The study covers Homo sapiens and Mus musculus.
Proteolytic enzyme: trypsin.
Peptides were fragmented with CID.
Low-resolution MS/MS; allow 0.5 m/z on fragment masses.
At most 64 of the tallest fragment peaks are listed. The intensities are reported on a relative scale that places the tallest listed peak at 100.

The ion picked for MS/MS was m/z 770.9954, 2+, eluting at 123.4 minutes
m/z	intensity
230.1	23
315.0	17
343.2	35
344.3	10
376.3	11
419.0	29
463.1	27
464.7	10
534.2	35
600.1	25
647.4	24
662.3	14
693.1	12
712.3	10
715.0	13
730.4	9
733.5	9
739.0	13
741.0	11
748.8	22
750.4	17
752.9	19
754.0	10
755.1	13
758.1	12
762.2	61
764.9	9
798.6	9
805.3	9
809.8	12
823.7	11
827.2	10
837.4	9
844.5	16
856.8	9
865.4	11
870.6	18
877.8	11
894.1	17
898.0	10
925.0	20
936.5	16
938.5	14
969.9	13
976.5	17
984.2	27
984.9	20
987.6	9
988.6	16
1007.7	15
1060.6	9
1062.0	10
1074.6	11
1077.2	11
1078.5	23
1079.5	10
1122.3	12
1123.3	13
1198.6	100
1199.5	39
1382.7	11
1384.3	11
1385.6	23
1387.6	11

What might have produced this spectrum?
(+229.16)-LPLNNLLASK(+229.16)
Match probability: 0.99

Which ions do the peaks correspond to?
376.3: y1; 463.1: y2; 534.2: y3; 647.4: y4; 988.6: y7; 1198.6: y9; 343.2: b1; 1007.7: b7; 1078.5: b8; 1060.6: b8-H2O; 315.0: a1; 762.2: precursor-H2O++; 1079.5: b8 13C; 1199.5: y9 13C

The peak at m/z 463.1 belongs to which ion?
Peak at m/z 463.1, assigned y2: the last 2 residues (SK), charge 1+.